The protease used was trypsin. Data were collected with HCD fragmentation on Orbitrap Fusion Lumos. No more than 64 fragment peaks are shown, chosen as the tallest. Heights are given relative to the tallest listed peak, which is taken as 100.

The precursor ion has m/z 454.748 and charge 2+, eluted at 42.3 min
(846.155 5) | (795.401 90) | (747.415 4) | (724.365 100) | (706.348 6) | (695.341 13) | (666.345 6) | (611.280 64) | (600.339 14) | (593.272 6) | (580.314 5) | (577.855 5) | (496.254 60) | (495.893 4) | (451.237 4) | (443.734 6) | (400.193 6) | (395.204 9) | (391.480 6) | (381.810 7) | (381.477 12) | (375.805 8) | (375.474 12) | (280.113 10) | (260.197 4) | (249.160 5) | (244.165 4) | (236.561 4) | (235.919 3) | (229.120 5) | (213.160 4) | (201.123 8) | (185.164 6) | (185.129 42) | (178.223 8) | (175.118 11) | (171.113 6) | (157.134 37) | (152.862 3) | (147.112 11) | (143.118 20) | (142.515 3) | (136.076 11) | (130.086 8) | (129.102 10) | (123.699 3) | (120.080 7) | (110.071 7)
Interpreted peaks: y1 = 175.118 | y3 = 395.204 | y4 = 496.254 | y5 = 611.280 | y6 = 724.365 | y7 = 795.401 | b2 = 185.129 | y5-H2O = 593.272 | y6-H2O = 706.348 | a2 = 157.134 | int ID-CO = 201.123 | int ID = 229.120 | Y immonium = 136.076
Potential peptides:
* IAIDTGYR (99%)
Intensity explained: 65%
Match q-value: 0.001
Observed mass: 907.481 Da